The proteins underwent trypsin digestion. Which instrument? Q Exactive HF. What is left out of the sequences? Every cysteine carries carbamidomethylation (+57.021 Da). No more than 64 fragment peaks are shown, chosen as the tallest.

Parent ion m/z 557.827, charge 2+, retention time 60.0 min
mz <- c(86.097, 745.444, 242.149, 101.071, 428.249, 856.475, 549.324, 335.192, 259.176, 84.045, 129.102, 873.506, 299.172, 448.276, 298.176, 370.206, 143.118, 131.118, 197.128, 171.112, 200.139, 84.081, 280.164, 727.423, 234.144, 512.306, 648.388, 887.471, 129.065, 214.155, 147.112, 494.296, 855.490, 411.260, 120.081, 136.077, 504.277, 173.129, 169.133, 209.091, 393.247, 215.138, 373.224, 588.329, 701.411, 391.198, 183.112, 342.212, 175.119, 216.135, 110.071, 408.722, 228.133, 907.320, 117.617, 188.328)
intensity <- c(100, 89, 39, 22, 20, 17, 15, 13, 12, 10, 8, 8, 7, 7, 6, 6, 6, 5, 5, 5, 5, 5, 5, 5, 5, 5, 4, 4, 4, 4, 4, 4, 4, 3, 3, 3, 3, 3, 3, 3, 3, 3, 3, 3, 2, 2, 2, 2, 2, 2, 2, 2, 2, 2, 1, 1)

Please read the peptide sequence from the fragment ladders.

Precursor neutral mass is 1113.639 Da (m/z 557.827, charge state 2+).

y series, read from the C-terminus, beginning at water plus a proton (19.018):
y1 147.112: +128.094 = K
y2 234.144: +87.032 = S
y3 335.192: +101.048 = T
y4 448.276: +113.084 = L/I
y5 549.324: +101.048 = T
y6 648.388: +99.064 = V
y7 745.444: +97.056 = P
y8 873.506: +128.062 = Q
Subtract the last y ion from the whole peptide (MH+): 241.14 = perhaps L/I + Q (order unknown)

The b series goes from the N-terminus, and its starting value is a proton (1.007):
b(n) 129.065: +128.058 = perhaps Q, or A + G (order unknown)
b(n) 242.149: +113.084 = L/I
b(n) 370.206: +128.057 = Q

Together the steps give [128.058 Da]LQPVTLTSK, with each open stretch written as its mass. I and L are not distinguished.

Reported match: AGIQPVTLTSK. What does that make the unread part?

128.058: AG, 128.059 by calculation
The whole peptide comes to 1113.639 Da, against 1113.639 measured.

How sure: high
Assignments: 84.045 [immonium Q-NH3] | 84.081 [immonium K-NH3] | 86.097 [immonium L/I] | 101.071 [a2] | 129.065 [b2] | 129.102 [y1-H2O] | 143.118 [int. GI-CO] | 147.112 [y1] | 169.133 [int. PV-CO] | 171.112 [int. GI] | 197.128 [int. PV] | 214.155 [a3] | 215.138 [int. TL] | 216.135 [y2-H2O] | 234.144 [y2] | 242.149 [b3] | 280.164 [int. PVT-H2O] | 298.176 [int. PVT] | 299.172 [int. GIQ] | 335.192 [y3] | 342.212 [a4] | 370.206 [b4] | 373.224 [y7^2+] | 411.260 [int. PVTL] | 428.249 [y8-H2O^2+] | 448.276 [y4] | 512.306 [int. PVTLT] | 549.324 [y5] | 648.388 [y6] | 727.423 [y7-H2O] | 745.444 [y7] | 855.490 [y8-H2O] | 856.475 [y8-NH3] | 873.506 [y8]